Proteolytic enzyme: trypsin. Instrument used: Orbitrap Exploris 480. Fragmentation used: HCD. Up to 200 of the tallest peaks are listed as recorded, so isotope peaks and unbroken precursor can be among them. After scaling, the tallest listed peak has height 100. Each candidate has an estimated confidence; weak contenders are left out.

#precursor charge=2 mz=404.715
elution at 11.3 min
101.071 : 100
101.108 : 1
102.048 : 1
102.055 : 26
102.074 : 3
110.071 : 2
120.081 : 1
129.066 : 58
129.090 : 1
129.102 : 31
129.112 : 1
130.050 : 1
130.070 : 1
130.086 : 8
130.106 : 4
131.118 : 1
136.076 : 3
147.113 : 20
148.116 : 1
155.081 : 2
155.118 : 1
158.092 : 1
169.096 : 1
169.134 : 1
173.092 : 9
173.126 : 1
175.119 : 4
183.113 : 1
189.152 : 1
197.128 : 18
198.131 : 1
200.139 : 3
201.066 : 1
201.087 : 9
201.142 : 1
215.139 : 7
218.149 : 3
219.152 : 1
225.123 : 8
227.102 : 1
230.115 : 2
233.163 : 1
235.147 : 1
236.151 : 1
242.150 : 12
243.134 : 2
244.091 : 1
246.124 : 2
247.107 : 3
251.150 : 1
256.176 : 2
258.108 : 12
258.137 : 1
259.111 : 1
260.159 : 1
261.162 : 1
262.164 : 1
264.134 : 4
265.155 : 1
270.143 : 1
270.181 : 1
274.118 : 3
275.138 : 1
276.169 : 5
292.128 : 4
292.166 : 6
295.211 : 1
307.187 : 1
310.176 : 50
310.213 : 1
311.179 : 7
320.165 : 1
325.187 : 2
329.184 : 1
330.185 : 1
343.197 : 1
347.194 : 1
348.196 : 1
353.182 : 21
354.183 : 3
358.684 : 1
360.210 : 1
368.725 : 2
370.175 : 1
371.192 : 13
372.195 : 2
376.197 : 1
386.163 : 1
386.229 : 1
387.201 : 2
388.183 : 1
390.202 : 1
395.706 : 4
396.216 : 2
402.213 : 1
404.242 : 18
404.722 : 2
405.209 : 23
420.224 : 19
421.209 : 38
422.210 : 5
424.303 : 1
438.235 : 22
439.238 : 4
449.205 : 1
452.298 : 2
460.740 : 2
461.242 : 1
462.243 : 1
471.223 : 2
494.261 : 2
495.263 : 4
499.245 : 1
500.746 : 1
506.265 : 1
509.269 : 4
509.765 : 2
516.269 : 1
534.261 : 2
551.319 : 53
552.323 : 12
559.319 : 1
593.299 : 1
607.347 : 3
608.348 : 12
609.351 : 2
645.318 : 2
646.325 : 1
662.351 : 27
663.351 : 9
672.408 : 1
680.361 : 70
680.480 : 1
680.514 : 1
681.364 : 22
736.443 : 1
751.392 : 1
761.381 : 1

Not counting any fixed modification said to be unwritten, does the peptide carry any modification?
No, none to report.

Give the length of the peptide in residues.
7 amino acid residues.

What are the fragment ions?
a2 101.071; y5 680.361; b2 129.066; y4 551.319; y2 310.176; y3-NH3 421.209; y1-H2O 129.102; y5-H2O 662.351; immonium E 102.055; y3 438.235; y5 M+1 681.364; b4-H2O 353.182; y1 147.113; y3-H2O 420.224; b4 371.192; y4 M+1 552.323; IQ internal 242.150; b3 258.108; y5-H2O M+1 663.351; AE internal 201.087; AE-CO internal 173.092; EI-H2O internal 225.123; y1-NH3 130.086; EI-CO internal 215.139; y2 M+1 311.179; y2-H2O 292.166; y3-NH3 M+1 422.210; QY-CO internal 264.134; precursor-H2O++ 395.706; QY internal 292.128; y3 M+1 439.238; immonium Y 136.076; b4-H2O M+1 354.183; EI internal 243.134; b4 M+1 372.195; a3 230.115; a4 343.197; y6 751.392; b3 M+1 259.111; y1 M+1 148.116; immonium K 101.108

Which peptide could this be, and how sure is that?
#1 GAEIQYK (0.99)